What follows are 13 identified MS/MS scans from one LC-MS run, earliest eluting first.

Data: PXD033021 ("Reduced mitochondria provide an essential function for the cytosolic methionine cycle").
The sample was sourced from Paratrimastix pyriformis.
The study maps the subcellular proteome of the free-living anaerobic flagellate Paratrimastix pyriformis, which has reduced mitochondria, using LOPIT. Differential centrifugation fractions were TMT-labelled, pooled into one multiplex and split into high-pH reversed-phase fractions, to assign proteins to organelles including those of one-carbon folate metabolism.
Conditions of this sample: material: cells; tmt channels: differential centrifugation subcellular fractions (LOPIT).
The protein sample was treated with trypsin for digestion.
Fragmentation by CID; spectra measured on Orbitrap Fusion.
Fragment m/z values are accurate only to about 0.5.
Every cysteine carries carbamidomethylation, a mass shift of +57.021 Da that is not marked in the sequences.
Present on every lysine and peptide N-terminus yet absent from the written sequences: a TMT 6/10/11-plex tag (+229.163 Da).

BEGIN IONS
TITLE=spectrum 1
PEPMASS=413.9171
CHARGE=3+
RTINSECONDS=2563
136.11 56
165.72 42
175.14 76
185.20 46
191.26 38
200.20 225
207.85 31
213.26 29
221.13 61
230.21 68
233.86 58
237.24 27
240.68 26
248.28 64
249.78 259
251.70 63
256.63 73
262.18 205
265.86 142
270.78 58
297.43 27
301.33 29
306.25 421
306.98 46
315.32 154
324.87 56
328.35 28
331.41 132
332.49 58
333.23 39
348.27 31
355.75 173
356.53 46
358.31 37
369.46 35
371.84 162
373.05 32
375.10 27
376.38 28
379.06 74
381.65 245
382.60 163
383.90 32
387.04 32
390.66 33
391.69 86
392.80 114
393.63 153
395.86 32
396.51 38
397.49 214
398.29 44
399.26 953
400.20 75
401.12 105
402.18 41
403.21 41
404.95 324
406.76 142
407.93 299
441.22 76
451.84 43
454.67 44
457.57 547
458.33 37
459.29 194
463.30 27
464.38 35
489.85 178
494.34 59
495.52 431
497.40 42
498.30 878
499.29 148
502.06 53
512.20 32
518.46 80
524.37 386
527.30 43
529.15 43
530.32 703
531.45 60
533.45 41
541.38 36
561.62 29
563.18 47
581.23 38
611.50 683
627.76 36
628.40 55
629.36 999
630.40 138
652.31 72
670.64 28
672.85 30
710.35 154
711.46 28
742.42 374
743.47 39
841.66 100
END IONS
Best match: QTAVLVHSR
Probability correct: 99%
Peak annotations:
- y1, 175.14
- y3(2+), 200.20
- y4(2+), 249.78
- y2, 262.18
- b3(2+), 265.86
- y5(2+), 306.25
- b4(2+), 315.32
- y6(2+), 355.75
- b1, 358.31
- b5(2+), 371.84
- y7(2+), 391.69
- y3, 399.26
- y3 isotope, 400.20
- parent-H2O(3+), 407.93
- b2, 459.29
- b7(2+), 489.85
- y4, 498.30
- y4 isotope, 499.29
- b8-H2O(2+), 524.37
- b3, 530.32
- b3 isotope, 531.45
- y5, 611.50
- b4, 629.36
- b4 isotope, 630.40
- y6, 710.35
- y6 isotope, 711.46
- b5, 742.42
- b5 isotope, 743.47
- b6, 841.66

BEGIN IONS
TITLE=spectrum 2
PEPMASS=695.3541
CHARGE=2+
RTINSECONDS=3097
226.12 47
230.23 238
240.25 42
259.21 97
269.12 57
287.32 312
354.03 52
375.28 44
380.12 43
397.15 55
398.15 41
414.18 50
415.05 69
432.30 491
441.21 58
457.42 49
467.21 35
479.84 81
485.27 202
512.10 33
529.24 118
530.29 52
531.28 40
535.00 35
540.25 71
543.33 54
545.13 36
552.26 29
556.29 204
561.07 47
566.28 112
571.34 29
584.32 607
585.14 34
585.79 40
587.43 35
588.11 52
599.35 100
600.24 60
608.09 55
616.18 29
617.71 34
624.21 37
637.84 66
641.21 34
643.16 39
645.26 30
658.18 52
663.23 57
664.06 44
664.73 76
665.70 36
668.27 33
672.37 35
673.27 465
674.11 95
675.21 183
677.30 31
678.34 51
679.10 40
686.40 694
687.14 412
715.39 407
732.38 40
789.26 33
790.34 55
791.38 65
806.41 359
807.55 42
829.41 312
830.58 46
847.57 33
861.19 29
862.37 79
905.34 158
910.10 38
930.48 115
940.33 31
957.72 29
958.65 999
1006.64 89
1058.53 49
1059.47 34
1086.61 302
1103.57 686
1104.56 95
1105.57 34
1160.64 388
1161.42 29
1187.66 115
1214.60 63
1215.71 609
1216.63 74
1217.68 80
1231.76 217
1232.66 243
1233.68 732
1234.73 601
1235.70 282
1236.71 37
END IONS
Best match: GPTVMNEQER
Probability correct: 99%
Peak annotations:
- a1, 259.21
- b1, 287.32
- y3, 432.30
- a3, 457.42
- b3, 485.27
- a4, 556.29
- b4-H2O, 566.28
- b4, 584.32
- b4 isotope, 585.14
- y5, 675.21
- parent-H2O(2+), 686.40
- b5, 715.39
- y6, 806.41
- y6 isotope, 807.55
- b6, 829.41
- b6 isotope, 830.58
- y7, 905.34
- a7, 930.48
- b7, 958.65
- y8, 1006.64
- b8, 1086.61
- y9, 1103.57
- y9 isotope, 1104.56
- a9, 1187.66
- b9, 1215.71
- b9 isotope, 1216.63

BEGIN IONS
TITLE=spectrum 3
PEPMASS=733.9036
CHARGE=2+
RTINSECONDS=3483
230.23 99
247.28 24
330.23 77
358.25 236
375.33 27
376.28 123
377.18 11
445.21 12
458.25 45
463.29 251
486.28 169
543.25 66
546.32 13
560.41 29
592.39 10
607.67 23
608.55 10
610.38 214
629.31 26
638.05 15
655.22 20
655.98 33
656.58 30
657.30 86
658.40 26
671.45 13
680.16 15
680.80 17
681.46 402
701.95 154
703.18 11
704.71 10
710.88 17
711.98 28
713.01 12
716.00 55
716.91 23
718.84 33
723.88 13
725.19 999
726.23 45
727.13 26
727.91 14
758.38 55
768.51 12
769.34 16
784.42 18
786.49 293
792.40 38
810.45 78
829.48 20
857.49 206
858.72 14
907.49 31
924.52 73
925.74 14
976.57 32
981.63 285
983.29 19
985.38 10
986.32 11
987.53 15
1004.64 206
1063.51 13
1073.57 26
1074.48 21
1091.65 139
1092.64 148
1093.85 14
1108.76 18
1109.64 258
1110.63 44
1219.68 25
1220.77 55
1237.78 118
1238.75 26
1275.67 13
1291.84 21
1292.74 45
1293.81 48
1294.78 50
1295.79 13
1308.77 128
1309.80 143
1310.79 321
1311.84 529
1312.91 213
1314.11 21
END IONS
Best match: QQGNEAFSK
Probability correct: 99%
Peak annotations:
- a1, 330.23
- b1, 358.25
- y1, 376.28
- y1 isotope, 377.18
- a2, 458.25
- y2, 463.29
- b2, 486.28
- b3, 543.25
- y3, 610.38
- a4, 629.31
- b4, 657.30
- b4 isotope, 658.40
- y4, 681.46
- parent-H2O(2+), 725.19
- a5, 758.38
- b5, 786.49
- y5-H2O, 792.40
- y5, 810.45
- b6, 857.49
- y6-NH3, 907.49
- y6, 924.52
- a7, 976.57
- y7, 981.63
- b7, 1004.64
- b8-H2O, 1073.57
- b8 or y8-H2O, 1091.65
- y8-NH3, 1092.64
- y8, 1109.64
- y8 isotope, 1110.63

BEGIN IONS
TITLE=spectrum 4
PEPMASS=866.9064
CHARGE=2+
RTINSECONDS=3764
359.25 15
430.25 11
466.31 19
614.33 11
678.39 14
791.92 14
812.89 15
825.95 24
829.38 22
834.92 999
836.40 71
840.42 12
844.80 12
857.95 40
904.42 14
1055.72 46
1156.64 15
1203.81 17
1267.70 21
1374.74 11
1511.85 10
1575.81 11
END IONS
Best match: EAM(+15.99)TPEYAEYQR
Probability correct: 90%
Peak annotations:
- b1, 359.25
- y3, 466.31
- b4, 678.39
- y6, 829.38
- parent-H2O(2+), 857.95
- b6, 904.42
- y8, 1055.72
- b9, 1267.70

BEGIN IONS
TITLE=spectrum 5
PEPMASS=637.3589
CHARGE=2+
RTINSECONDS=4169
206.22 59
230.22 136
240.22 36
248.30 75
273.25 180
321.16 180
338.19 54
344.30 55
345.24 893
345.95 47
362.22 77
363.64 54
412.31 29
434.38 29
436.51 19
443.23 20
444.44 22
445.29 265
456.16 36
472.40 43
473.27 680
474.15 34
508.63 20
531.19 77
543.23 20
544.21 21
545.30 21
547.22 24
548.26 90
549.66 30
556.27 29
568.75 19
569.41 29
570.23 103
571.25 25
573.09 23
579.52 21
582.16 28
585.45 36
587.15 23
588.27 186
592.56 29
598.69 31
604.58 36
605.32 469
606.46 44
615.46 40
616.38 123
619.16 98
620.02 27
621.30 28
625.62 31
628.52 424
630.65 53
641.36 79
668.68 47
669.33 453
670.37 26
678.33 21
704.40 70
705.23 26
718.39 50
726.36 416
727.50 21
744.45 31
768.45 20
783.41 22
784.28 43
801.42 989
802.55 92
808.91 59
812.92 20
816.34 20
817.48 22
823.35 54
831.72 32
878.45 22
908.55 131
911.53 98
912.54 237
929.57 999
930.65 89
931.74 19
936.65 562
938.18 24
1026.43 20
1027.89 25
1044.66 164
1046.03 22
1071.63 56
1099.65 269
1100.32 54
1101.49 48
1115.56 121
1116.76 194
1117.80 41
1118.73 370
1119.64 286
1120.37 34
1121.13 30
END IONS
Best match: DQPVGPIYR
Probability correct: 99%
Peak annotations:
- y2-NH3, 321.16
- y2, 338.19
- b1, 345.24
- a2, 445.29
- b2-NH3, 456.16
- b2, 473.27
- b2 isotope, 474.15
- y4, 548.26
- b3, 570.23
- b3 isotope, 571.25
- y5-NH3, 588.27
- y5, 605.32
- y5 isotope, 606.46
- parent-H2O(2+), 628.52
- a4, 641.36
- b4, 669.33
- b4 isotope, 670.37
- y6, 704.40
- y6 isotope, 705.23
- b5, 726.36
- b5 isotope, 727.50
- y7, 801.42
- y7 isotope, 802.55
- b6, 823.35
- a7, 908.55
- y8-H2O, 911.53
- y8-NH3, 912.54
- y8, 929.57
- y8 isotope, 930.65
- b7, 936.65
- a8, 1071.63
- b8, 1099.65

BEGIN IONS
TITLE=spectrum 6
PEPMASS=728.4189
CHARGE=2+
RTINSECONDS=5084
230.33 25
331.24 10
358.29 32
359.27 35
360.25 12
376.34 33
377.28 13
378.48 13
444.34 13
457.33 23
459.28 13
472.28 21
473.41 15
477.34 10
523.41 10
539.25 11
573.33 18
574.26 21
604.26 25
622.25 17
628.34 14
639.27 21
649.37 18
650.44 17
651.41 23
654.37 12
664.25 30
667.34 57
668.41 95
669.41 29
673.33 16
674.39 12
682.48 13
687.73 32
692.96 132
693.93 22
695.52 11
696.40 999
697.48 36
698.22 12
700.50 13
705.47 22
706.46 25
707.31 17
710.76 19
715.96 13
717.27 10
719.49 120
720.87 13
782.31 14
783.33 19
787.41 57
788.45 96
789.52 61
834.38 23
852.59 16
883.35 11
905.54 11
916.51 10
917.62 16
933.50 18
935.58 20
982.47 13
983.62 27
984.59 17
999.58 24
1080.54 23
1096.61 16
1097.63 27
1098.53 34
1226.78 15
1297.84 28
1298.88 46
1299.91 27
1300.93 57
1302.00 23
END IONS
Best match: QVFTEVM(+15.99)K
Probability correct: 90%
Peak annotations:
- y1-NH3, 359.27
- y1-NH3 isotope, 360.25
- y1, 376.34
- b2, 457.33
- b3, 604.26
- b4, 705.47
- parent-H2O(2+), 719.49
- y6, 999.58
- y7, 1098.53

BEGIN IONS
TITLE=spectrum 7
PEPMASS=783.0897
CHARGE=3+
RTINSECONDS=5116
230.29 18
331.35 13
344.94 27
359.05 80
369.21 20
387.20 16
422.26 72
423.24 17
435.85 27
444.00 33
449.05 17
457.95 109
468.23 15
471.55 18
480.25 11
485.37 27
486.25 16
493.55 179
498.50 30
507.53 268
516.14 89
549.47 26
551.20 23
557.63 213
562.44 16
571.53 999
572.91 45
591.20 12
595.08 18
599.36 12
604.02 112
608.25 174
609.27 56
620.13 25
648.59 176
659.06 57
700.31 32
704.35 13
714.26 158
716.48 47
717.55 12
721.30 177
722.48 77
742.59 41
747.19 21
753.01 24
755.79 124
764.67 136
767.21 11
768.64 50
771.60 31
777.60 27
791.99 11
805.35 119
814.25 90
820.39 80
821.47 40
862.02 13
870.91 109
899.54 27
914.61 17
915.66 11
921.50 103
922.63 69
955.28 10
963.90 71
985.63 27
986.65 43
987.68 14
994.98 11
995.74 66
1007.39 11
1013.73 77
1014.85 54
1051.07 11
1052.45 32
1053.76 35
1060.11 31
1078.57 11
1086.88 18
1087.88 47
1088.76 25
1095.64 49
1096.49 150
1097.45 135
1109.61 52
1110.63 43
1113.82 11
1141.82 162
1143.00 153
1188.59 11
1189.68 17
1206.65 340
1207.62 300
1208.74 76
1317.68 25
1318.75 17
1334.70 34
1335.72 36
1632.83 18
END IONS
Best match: EKPTVQPGMTVLGESCR
Probability correct: 99%
Peak annotations:
- b1 or b2(2+), 359.05
- y3, 422.26
- y3 isotope, 423.24
- b4(2+), 457.95
- b5(2+), 507.53
- y4, 551.20
- b6(2+), 571.53
- y11(2+), 604.02
- y5, 608.25
- y5 isotope, 609.27
- b7(2+), 620.13
- b8(2+), 648.59
- b9(2+), 714.26
- b2, 716.48
- b2 isotope, 717.55
- y6, 721.30
- y6 isotope, 722.48
- b10-H2O(2+) or b10-NH3(2+), 755.79
- b10(2+), 764.67
- b11-H2O(2+) or b11-NH3(2+), 805.35
- b11(2+), 814.25
- y7, 820.39
- y7 isotope, 821.47
- b12(2+), 870.91
- y8, 921.50
- y8 isotope, 922.63
- a5, 985.63
- b5, 1013.73
- b5 isotope, 1014.85
- y9, 1052.45
- y10, 1109.61
- y10 isotope, 1110.63
- b6, 1141.82
- y11, 1206.65
- y11 isotope, 1207.62
- y12, 1334.70
- y12 isotope, 1335.72

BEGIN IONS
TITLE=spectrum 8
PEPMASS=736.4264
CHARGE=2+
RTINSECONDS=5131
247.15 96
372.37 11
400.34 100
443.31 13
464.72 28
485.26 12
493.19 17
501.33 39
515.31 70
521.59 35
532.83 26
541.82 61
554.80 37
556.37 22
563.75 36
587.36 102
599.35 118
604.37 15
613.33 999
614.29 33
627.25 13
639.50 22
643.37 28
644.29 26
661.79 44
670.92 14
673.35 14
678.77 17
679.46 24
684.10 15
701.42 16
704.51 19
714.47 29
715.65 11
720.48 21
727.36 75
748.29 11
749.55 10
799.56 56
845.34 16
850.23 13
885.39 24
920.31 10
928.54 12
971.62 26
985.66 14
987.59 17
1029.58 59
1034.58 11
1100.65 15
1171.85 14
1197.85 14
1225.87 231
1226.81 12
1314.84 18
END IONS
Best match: AALAAGATDAVVGR
Probability correct: 90%
Peak annotations:
- y5, 501.33
- y12-H2O(2+), 541.82
- b4, 556.37
- a5 or y6-NH3, 599.35
- b9, 971.62

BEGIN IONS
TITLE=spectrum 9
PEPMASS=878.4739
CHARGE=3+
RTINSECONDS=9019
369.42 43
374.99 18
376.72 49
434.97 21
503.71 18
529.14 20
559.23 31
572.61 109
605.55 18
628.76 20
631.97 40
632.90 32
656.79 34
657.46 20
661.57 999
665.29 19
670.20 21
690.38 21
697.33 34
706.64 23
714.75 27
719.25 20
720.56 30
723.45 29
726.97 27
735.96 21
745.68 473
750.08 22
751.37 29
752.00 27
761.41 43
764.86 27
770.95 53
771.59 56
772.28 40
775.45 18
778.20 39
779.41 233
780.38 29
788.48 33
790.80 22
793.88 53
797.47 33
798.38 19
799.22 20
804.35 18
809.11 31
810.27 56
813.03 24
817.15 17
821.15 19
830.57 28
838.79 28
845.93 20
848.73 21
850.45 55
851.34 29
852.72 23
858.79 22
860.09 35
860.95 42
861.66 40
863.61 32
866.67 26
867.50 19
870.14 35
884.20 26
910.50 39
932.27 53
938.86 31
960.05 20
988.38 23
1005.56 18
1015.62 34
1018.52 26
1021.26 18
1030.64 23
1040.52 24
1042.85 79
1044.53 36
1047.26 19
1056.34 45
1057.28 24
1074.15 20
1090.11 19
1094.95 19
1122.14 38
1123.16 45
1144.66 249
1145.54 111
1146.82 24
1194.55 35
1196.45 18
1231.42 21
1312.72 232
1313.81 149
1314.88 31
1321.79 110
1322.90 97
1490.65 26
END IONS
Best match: LTDPDPFEPAPPAPLVTAESLAR
Probability correct: 90%
Peak annotations:
- b3, 559.23
- y13(2+), 661.57
- y15(2+), 745.68
- b5, 771.59
- b6-H2O, 850.45
- b6-H2O isotope, 851.34
- y18(2+), 932.27
- b7, 1015.62
- b8, 1144.66
- b8 isotope, 1145.54
- b10, 1312.72
- b10 isotope, 1313.81
- y13, 1321.79
- y13 isotope, 1322.90

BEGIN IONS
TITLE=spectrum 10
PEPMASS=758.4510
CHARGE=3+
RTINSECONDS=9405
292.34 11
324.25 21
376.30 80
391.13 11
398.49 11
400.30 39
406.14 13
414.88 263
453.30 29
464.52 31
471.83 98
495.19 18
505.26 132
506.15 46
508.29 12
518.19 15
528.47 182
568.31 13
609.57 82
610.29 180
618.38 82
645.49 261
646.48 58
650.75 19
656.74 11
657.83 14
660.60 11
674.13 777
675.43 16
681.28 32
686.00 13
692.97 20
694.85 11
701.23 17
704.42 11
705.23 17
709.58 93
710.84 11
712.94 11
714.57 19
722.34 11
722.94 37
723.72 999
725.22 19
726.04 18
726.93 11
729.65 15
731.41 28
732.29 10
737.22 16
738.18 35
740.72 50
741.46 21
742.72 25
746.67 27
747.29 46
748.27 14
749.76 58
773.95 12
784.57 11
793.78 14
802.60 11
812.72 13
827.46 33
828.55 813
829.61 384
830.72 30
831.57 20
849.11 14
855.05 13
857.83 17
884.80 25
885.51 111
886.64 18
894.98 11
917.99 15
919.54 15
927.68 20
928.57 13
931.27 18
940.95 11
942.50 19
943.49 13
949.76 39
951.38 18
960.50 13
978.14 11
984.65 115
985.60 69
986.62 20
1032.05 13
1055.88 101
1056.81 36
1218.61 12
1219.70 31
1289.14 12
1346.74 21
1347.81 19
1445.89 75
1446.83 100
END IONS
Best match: GIPALNM(+15.99)IYAGVPLLEK
Probability correct: 99%
Peak annotations:
- y1, 376.30
- b2, 400.30
- y5(2+), 414.88
- y6(2+), 464.52
- b7(2+), 471.83
- y2, 505.26
- y2 isotope, 506.15
- y8(2+) or b8(2+), 528.47
- b9(2+) or y9(2+), 609.57
- y3, 618.38
- b10(2+), 645.49
- b11(2+), 674.13
- b5, 681.28
- b12(2+), 723.72
- y4, 731.41
- y4 isotope, 732.29
- y5, 828.55
- y5 isotope, 829.61
- b15(2+), 885.51
- b16(2+), 949.76
- y7, 984.65
- y7 isotope, 985.60
- y8 or b8, 1055.88
- b11, 1346.74
- b11 isotope, 1347.81
- b12, 1445.89

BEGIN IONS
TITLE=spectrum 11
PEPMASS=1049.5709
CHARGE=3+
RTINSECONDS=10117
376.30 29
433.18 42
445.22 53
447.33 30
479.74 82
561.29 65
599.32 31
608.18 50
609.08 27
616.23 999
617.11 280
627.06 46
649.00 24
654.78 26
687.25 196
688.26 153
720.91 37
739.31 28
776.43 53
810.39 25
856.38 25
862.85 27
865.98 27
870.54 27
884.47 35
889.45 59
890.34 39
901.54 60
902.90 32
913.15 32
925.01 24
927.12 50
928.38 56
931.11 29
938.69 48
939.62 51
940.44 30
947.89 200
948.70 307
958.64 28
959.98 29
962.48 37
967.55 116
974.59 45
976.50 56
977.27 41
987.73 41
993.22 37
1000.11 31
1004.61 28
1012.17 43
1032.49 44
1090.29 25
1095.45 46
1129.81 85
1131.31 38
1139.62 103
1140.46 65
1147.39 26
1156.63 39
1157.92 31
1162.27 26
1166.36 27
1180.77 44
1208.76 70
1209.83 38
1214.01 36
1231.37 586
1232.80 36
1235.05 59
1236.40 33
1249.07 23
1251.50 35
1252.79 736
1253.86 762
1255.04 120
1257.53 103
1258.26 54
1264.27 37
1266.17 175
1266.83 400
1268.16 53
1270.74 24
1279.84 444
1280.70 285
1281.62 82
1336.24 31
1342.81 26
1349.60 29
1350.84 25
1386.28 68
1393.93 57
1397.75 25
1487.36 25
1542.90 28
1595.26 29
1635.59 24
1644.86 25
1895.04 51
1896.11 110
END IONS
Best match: SFLAQLSYLPPTTQTIVEQLAPSEQR
Probability correct: 90%
Peak annotations:
- y5, 616.23
- y5 isotope, 617.11
- y6, 687.25
- b5, 776.43
- b6, 889.45
- b6 isotope, 890.34
- y8, 928.38
- y17(2+), 947.89
- b7, 976.50
- y18(2+), 1004.61
- y20(2+), 1129.81
- b8, 1139.62
- b8 isotope, 1140.46
- y10, 1156.63
- b9, 1252.79
- b21(2+), 1266.17
- y17, 1895.04

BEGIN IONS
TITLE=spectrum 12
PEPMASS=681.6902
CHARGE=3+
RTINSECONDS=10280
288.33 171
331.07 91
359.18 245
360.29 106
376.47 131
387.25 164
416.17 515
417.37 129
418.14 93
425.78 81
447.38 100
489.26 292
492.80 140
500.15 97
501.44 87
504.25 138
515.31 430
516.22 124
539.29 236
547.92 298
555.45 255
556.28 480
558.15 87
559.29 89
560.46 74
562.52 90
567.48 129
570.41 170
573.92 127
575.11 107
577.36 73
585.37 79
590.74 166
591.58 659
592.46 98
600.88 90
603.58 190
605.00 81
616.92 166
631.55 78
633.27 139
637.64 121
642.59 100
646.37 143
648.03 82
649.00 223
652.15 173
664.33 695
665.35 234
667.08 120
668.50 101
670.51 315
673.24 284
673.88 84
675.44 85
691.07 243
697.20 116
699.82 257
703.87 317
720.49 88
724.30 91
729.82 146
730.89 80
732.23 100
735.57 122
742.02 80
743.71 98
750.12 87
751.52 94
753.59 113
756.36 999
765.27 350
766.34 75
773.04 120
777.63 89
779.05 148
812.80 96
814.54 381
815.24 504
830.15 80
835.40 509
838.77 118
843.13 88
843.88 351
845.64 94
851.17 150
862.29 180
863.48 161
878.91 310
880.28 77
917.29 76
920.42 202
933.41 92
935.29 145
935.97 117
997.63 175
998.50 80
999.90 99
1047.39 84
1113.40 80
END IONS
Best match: AWAYEFLADTMVGAIR
Probability correct: 90%
Peak annotations:
- y2, 288.33
- y3, 359.18
- y4, 416.17
- y4 isotope, 417.37
- y5, 515.31
- y5 isotope, 516.22
- b3, 558.15
- b8(2+), 591.58
- y6, 646.37
- b9(2+), 649.00
- b11(2+), 765.27
- y14(2+), 779.05
- b12(2+), 814.54
- b13(2+), 843.13
- y8, 862.29
- b14(2+), 878.91
- y9, 933.41

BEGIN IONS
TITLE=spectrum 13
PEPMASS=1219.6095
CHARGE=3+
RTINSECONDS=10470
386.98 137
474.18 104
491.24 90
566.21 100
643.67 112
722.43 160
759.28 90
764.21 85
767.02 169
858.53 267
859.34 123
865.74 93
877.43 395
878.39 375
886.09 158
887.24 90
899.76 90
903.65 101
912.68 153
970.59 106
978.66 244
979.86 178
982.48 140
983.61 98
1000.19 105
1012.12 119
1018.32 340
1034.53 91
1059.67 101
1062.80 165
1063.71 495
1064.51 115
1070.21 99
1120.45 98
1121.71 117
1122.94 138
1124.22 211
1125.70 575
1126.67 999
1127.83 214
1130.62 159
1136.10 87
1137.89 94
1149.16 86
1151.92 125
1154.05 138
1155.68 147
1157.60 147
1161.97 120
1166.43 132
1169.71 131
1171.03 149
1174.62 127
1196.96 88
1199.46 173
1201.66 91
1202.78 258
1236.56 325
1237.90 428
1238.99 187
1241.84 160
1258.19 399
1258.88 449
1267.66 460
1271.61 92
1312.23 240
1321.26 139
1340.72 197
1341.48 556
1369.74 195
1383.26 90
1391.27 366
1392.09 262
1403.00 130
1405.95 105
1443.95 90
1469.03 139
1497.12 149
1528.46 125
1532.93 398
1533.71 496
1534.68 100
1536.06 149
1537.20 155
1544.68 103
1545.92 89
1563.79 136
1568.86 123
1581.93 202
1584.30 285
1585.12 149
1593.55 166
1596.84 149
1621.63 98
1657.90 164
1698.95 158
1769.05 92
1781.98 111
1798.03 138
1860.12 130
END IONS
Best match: TMTLSLSASDPAQPDDVDDETIFTPDVVVVLH
Probability correct: 90%
Peak annotations:
- b6-H2O, 858.53
- b6-H2O isotope, 859.34
- y8, 877.43
- y16(2+), 899.76
- y9, 978.66
- b8, 1034.53
- b9, 1121.71
- y10, 1125.70
- b10, 1236.56
- y24(2+), 1312.23
- y13, 1469.03
- b26(2+), 1497.12
- b13, 1532.93
- y15, 1698.95
- y16, 1798.03
- b16, 1860.12